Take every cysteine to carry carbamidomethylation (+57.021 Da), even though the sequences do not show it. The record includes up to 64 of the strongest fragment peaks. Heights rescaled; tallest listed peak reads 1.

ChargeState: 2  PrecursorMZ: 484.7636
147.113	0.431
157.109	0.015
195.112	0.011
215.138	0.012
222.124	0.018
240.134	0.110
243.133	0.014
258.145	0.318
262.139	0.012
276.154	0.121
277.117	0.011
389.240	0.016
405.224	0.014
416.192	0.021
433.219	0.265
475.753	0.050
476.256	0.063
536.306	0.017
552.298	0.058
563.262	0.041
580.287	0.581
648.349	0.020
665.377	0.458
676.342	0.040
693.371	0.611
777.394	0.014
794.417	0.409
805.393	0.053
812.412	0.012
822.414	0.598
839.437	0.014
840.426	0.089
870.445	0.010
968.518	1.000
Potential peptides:
  RFEFLEK 99%
Mods: none
Elemental formula: C46H69N11O12
Calculated mass: 967.5127 Da
Precursor error: -0.1 ppm
Source protein: Putative rRNA methyltransferase (CELE_H06I04.3, Q9N5N9)
Residues: 38-44
Precursor neutral mass: 967.513 Da
Order not shown by the fragments: F2-E3
Fragment assignments: 147.113 y1, 215.138 internal-LE-CO, 243.133 internal-LE, 258.145 y2-H2O, 276.154 y2, 277.117 internal-FE, 389.240 y3, 405.224 a3, 416.192 b3-NH3, 433.219 b3, 475.753 precursor-H2O^2, 536.306 y4, 563.262 b4-NH3, 580.287 b4, 665.377 a5, 676.342 b5-NH3, 693.371 b5, 794.417 a6, 805.393 b6-NH3, 812.412 y6, 822.414 b6, 968.518 precursor

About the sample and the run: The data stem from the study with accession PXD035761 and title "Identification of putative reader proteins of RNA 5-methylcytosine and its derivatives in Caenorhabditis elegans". Taxonomy: Caenorhabditis elegans. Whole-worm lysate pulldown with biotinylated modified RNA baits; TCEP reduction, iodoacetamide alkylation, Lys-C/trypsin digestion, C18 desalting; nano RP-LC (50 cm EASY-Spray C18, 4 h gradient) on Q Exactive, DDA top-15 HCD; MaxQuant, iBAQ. Experimental condition: material: whole worm lysate, RNA bait pulldown; time: gravid adult; medium: NGM plates with E. coli HB101. The digest was prepared with trypsin. The peptides were measured on Q Exactive. Multiply charged fragments may be listed at their singly charged m/z, since the data were charge-deconvoluted.